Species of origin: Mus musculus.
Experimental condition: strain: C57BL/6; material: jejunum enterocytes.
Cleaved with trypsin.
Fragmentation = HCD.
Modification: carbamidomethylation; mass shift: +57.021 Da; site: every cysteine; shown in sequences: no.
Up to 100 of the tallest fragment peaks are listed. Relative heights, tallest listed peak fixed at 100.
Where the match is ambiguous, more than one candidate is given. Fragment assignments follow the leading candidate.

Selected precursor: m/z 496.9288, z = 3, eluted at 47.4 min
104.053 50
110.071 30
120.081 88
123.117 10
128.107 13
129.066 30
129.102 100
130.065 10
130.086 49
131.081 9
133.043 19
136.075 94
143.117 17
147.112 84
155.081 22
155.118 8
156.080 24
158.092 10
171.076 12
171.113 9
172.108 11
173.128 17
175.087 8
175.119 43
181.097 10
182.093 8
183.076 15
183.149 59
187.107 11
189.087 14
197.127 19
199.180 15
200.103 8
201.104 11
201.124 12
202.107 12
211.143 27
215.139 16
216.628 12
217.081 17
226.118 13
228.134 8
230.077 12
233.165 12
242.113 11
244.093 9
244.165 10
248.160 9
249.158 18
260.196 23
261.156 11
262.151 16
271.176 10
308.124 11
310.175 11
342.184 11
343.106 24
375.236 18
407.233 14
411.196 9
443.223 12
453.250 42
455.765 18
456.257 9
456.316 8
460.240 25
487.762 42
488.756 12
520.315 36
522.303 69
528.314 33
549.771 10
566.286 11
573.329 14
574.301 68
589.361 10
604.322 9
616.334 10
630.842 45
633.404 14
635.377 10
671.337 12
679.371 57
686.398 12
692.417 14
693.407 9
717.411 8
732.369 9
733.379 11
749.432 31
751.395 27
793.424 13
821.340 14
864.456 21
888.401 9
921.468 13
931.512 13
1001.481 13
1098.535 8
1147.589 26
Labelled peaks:
y1	147.112
y2	260.196
y8	931.512
y10	1147.589
y10++	574.301
y11++	630.842
y12++	679.371
y12+++	453.250
b3	342.184
y1-H2O	129.102
y1-NH3	130.086
a2	201.104
imm. M	104.053
Rank 1: MPLSEASDRELLK, confident, 99%
PTMs: none
Elemental formula: C63H109N17O22S
Calculated monoisotopic mass: 1487.7654 Da
Precursor error: -0.5 ppm
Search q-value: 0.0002
Neutral mass: 1487.765 Da
Order not shown by the fragments: S4-E5, A6-L11
Further peaks fit a co-eluting peptide: AGDGGIFISR [z=2] - b2 129.066, y1 175.119, b3 244.093, y2 262.151, y3 375.236, y4 522.303, y7 749.432, y8 864.456